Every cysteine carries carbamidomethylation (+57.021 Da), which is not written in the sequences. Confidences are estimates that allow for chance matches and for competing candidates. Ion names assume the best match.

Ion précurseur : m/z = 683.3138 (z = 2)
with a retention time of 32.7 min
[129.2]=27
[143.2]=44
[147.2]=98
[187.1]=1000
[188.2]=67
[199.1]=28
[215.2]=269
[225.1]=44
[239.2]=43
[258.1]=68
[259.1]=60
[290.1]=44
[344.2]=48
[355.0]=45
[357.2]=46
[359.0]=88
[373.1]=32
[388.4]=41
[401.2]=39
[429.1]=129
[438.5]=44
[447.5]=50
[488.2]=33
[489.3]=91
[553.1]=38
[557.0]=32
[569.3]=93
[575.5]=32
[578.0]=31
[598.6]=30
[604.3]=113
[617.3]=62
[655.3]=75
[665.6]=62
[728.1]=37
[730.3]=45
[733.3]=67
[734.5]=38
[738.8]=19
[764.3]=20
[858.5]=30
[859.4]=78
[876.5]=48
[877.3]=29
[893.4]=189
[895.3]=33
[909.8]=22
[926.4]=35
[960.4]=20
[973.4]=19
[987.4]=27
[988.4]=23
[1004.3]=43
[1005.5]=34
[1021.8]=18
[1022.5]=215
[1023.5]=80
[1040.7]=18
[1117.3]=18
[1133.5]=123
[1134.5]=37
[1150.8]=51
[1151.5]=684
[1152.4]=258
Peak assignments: 147.2 (y1) | 388.4 (y3) | 489.3 (y4) | 604.3 (y5) | 733.3 (y6) | 893.4 (y7) | 1022.5 (y8) | 1151.5 (y9) | 215.2 (b2) | 344.2 (b3) | 877.3 (b7) | 129.2 (y1-H2O) | 258.1 (y2-NH3) | 876.5 (y7-NH3) | 1133.5 (y9-H2O) | 859.4 (b7-H2O) | 960.4 (b8-H2O) | 187.1 (a2) | 1023.5 (y8 isotope) | 1152.4 (y9 isotope)
Proposed peptides: {"TIEECEDTLQK": 0.99}
Calculated mass: 1364.6130 Da; Precursor error: +0.1 ppm; Explained intensity: 66%; Backbone bonds with an ion: 8 of 10; Protein: Structural maintenance of chromosomes protein (smc2, B8A5K9); Protein positions: 751-761; Protein's organism: Danio rerio; Order taken from the database: T1-I2, L9-Q10

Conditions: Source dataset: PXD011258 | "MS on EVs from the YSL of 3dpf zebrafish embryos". Taxonomy: Danio rerio. Recorded for this sample: material: extracellular vesicles. Proteolysis: trypsin. Instrument: LTQ Orbitrap, HCD. MS2 resolution: low (0.5 m/z tolerance).